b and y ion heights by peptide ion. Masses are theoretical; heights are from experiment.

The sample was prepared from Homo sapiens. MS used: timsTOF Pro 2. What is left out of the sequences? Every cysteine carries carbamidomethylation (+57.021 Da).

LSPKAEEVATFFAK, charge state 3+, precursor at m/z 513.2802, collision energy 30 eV
mass_to_charge:620.832 I:100 label:y11^2+
mass_to_charge:613.334 I:67 label:y5
mass_to_charge:512.287 I:60 label:y4
mass_to_charge:669.359 I:59 label:y12^2+
mass_to_charge:854.462 I:52 label:b8
mass_to_charge:497.308 I:48 label:b5
mass_to_charge:313.679 I:41 label:b6^2+
mass_to_charge:626.351 I:33 label:b6
mass_to_charge:684.372 I:32 label:y6
mass_to_charge:365.218 I:28 label:y3
mass_to_charge:912.483 I:27 label:y8
mass_to_charge:783.440 I:26 label:y7
mass_to_charge:1041.525 I:16 label:y9
mass_to_charge:1112.562 I:13 label:y10

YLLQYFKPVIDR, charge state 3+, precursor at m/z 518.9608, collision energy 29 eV
mass_to_charge:874.515 I:100 label:y7
mass_to_charge:1037.578 I:70 label:y8
mass_to_charge:696.406 I:49 label:y11^2+
mass_to_charge:727.446 I:28 label:y6
mass_to_charge:599.351 I:23 label:y5

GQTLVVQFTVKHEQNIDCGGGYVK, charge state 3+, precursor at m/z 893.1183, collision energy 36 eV
mass_to_charge:1090.034 I:100 label:y19^2+
mass_to_charge:1139.568 I:67 label:y20^2+
mass_to_charge:1246.634 I:48 label:y22^2+
mass_to_charge:734.401 I:43 label:b13^2+
mass_to_charge:499.287 I:41 label:b5
mass_to_charge:287.135 I:39 label:b3
mass_to_charge:598.356 I:39 label:b6
mass_to_charge:1196.110 I:39 label:y21^2+
mass_to_charge:1266.121 I:38 label:b23^2+
mass_to_charge:1049.523 I:35 label:b18^2+
mass_to_charge:1040.500 I:34 label:y18^2+
mass_to_charge:262.147 I:33 label:y5^2+
mass_to_charge:740.340 I:32 label:y7
mass_to_charge:669.880 I:31 label:b12^2+
mass_to_charge:798.431 I:29 label:b14^2+
mass_to_charge:852.412 I:26 label:y15^2+
mass_to_charge:400.219 I:20 label:b4
mass_to_charge:523.287 I:19 label:y5
mass_to_charge:976.470 I:18 label:y17^2+
mass_to_charge:902.936 I:18 label:y16^2+
mass_to_charge:738.830 I:16 label:y13^2+
mass_to_charge:1082.494 I:14 label:y10
mass_to_charge:605.780 I:14 label:y11^2+
mass_to_charge:580.309 I:13 label:y6
mass_to_charge:969.508 I:13 label:b17^2+
mass_to_charge:1476.654 I:10 label:y13
mass_to_charge:855.367 I:8 label:y8
mass_to_charge:802.878 I:7 label:y14^2+
mass_to_charge:1467.795 I:7 label:b13
mass_to_charge:873.483 I:7 label:b8
mass_to_charge:1073.599 I:7 label:b10
mass_to_charge:1216.587 I:7 label:b22^2+

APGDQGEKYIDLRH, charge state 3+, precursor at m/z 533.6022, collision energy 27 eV
mass_to_charge:425.262 I:100 label:y3
mass_to_charge:687.344 I:80 label:y11^2+
mass_to_charge:540.289 I:78 label:y4
mass_to_charge:715.855 I:56 label:y12^2+
mass_to_charge:944.531 I:51 label:y7
mass_to_charge:537.291 I:48 label:y8^2+
mass_to_charge:816.436 I:43 label:y6
mass_to_charge:783.363 I:40 label:b8
mass_to_charge:629.831 I:39 label:y10^2+
mass_to_charge:655.268 I:37 label:b7
mass_to_charge:408.722 I:35 label:y6^2+
mass_to_charge:312.178 I:25 label:y2
mass_to_charge:587.772 I:25 label:b11^2+
mass_to_charge:565.801 I:22 label:y9^2+
mass_to_charge:946.427 I:22 label:b9
mass_to_charge:1073.574 I:21 label:y8
mass_to_charge:469.204 I:19 label:b5
mass_to_charge:764.381 I:19 label:y13^2+
mass_to_charge:341.146 I:14 label:b4
mass_to_charge:653.373 I:11 label:y5
mass_to_charge:1130.595 I:10 label:y9

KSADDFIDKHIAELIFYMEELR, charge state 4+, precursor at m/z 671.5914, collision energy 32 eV
mass_to_charge:677.329 I:100 label:y5
mass_to_charge:840.392 I:59 label:y6
mass_to_charge:671.839 I:35 label:y10^2+
mass_to_charge:635.825 I:32 label:b11^2+
mass_to_charge:288.203 I:31 label:y2
mass_to_charge:402.198 I:26 label:b4
mass_to_charge:664.294 I:22 label:b6
mass_to_charge:546.288 I:22 label:y4
mass_to_charge:671.344 I:20 label:b12^2+
mass_to_charge:848.949 I:20 label:b15^2+
mass_to_charge:735.865 I:19 label:b13^2+
mass_to_charge:1069.535 I:19 label:b18^2+
mass_to_charge:922.483 I:18 label:b16^2+
mass_to_charge:339.168 I:14 label:y5^2+
mass_to_charge:987.460 I:13 label:y7
mass_to_charge:417.246 I:12 label:y3
mass_to_charge:1270.643 I:12 label:b11
mass_to_charge:1341.680 I:12 label:b12
mass_to_charge:517.225 I:11 label:b5
mass_to_charge:892.405 I:10 label:b8
mass_to_charge:792.407 I:7 label:b14^2+

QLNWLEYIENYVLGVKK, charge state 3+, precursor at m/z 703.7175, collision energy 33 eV
mass_to_charge:655.356 I:100 label:b5
mass_to_charge:806.513 I:38 label:y7
mass_to_charge:431.298 I:35 label:y4
mass_to_charge:920.556 I:35 label:y8
mass_to_charge:544.382 I:34 label:y5
mass_to_charge:934.501 I:28 label:y15^2+

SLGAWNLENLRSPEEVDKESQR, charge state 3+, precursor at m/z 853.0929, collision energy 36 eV
mass_to_charge:730.360 I:100 label:y12^2+
mass_to_charge:381.691 I:95 label:y6^2+
mass_to_charge:908.445 I:84 label:y15^2+
mass_to_charge:1179.078 I:77 label:y20^2+
mass_to_charge:652.310 I:67 label:y11^2+
mass_to_charge:431.225 I:59 label:y7^2+
mass_to_charge:627.833 I:59 label:b11^2+
mass_to_charge:1303.612 I:57 label:y11
mass_to_charge:258.145 I:53 label:b3
mass_to_charge:515.261 I:53 label:b5
mass_to_charge:742.388 I:53 label:b7
mass_to_charge:1150.567 I:49 label:y19^2+
mass_to_charge:985.474 I:45 label:b9
mass_to_charge:1022.009 I:43 label:y17^2+
mass_to_charge:329.182 I:35 label:b4
mass_to_charge:861.442 I:35 label:y7
mass_to_charge:1115.048 I:31 label:y18^2+
mass_to_charge:495.746 I:29 label:y8^2+
mass_to_charge:608.794 I:29 label:y10^2+
mass_to_charge:647.347 I:29 label:y5
mass_to_charge:519.252 I:28 label:y4
mass_to_charge:843.924 I:28 label:y14^2+
mass_to_charge:964.987 I:28 label:y16^2+
mass_to_charge:1192.080 I:28 label:b21^2+
mass_to_charge:898.452 I:27 label:b16^2+
mass_to_charge:990.485 I:19 label:y8
mass_to_charge:762.374 I:15 label:y6
mass_to_charge:1216.580 I:15 label:y10
mass_to_charge:324.177 I:13 label:y5^2+
mass_to_charge:1128.051 I:13 label:b20^2+
mass_to_charge:1459.714 I:13 label:y12
mass_to_charge:1567.786 I:13 label:b14

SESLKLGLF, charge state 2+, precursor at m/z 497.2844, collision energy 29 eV
mass_to_charge:304.114 I:100 label:b3
mass_to_charge:658.377 I:82 label:b6
mass_to_charge:715.398 I:77 label:b7
mass_to_charge:777.487 I:65 label:y7
mass_to_charge:577.371 I:57 label:y5

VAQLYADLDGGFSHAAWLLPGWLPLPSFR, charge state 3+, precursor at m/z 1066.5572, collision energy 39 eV
mass_to_charge:585.327 I:100 label:y10^2+
mass_to_charge:299.171 I:96 label:b3
mass_to_charge:761.383 I:69 label:b7
mass_to_charge:1450.250 I:65 label:y26^2+
mass_to_charge:901.928 I:64 label:b17^2+
mass_to_charge:716.409 I:57 label:y6
mass_to_charge:1048.068 I:57 label:y18^2+
mass_to_charge:1063.539 I:56 label:b20^2+
mass_to_charge:958.471 I:55 label:b18^2+
mass_to_charge:1169.647 I:55 label:y10
mass_to_charge:641.869 I:53 label:y11^2+
mass_to_charge:1015.013 I:53 label:b19^2+
mass_to_charge:1282.731 I:49 label:y11
mass_to_charge:412.255 I:47 label:b4
mass_to_charge:1616.770 I:45 label:b16
mass_to_charge:1652.931 I:45 label:y14
mass_to_charge:1015.572 I:44 label:y8
mass_to_charge:1312.176 I:40 label:y24^2+
mass_to_charge:829.493 I:33 label:y7
mass_to_charge:506.272 I:31 label:y4
mass_to_charge:575.319 I:13 label:b5

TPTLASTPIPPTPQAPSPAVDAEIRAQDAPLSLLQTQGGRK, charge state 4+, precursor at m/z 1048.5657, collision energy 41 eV
mass_to_charge:1177.646 I:100 label:b12
mass_to_charge:672.356 I:69 label:b7
mass_to_charge:413.239 I:65 label:b4
mass_to_charge:684.902 I:38 label:y13^2+
mass_to_charge:1311.204 I:38 label:y25^2+
mass_to_charge:484.277 I:34 label:b5
mass_to_charge:1359.730 I:34 label:y26^2+
mass_to_charge:882.493 I:30 label:b9
mass_to_charge:1368.796 I:30 label:y13
mass_to_charge:1183.643 I:20 label:y22^2+
mass_to_charge:1606.855 I:15 label:y31^2+
mass_to_charge:1395.249 I:14 label:y27^2+

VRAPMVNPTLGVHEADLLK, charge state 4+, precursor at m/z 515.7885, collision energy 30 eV
mass_to_charge:327.214 I:100 label:b3
mass_to_charge:654.376 I:55 label:b6
mass_to_charge:966.519 I:30 label:b9
mass_to_charge:555.307 I:27 label:b5
mass_to_charge:688.388 I:26 label:y6

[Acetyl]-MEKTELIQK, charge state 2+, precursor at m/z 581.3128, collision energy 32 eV
mass_to_charge:731.430 I:100 label:y6
mass_to_charge:388.255 I:75 label:y3
mass_to_charge:859.525 I:65 label:y7
mass_to_charge:501.340 I:62 label:y4
mass_to_charge:1015.513 I:54 label:b8
mass_to_charge:988.567 I:32 label:y8
mass_to_charge:661.286 I:31 label:b5
mass_to_charge:431.196 I:14 label:b3
mass_to_charge:774.370 I:14 label:b6